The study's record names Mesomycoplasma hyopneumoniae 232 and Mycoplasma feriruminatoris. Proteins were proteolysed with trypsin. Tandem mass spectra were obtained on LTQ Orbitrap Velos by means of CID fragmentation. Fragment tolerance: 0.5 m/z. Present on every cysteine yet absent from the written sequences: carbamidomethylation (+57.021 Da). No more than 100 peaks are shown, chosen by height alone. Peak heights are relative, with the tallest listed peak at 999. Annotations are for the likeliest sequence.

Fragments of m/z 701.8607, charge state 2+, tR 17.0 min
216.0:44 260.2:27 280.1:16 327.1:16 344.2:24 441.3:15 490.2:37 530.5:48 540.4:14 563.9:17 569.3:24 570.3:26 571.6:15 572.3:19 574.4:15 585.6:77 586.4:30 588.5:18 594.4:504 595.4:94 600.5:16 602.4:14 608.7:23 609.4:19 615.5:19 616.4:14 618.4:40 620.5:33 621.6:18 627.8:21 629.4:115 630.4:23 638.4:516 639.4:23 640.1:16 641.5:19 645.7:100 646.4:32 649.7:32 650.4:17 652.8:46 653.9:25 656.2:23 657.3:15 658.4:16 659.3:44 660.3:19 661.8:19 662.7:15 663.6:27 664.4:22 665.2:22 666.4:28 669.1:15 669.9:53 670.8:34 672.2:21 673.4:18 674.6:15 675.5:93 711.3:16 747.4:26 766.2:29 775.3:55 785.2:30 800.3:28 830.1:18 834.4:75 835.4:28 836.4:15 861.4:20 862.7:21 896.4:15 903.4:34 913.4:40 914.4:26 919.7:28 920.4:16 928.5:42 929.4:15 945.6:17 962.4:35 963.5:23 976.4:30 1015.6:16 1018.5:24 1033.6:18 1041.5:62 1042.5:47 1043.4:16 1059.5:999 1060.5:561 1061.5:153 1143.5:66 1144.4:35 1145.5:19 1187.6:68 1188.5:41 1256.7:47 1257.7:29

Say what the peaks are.
ion	m/z
b2	216.0
y2	260.2
b3	344.2
y4	490.2
b5	569.3
y10++	594.4
y5	618.4
b6-H2O	638.4
y6	747.4
y7	834.4
y7 M+1	835.4
b8	913.4
b8 M+1	914.4
y8	962.4
y8 M+1	963.5
y9-H2O	1041.5
y9	1059.5
y9 M+1	1060.5
b10	1143.5
b10 M+1	1144.4
y10	1187.6
y10 M+1	1188.5
b11	1256.7
b11 M+1	1257.7

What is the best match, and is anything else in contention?
SQKPQSEQTEIK
Match probability: 99%

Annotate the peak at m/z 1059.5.
That peak, m/z 1059.5, is y9: the last 9 residues (PQSEQTEIK), charge 1+.

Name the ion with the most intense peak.
m/z 1059.5 represents y9, namely the last 9 residues (PQSEQTEIK), charge 1+.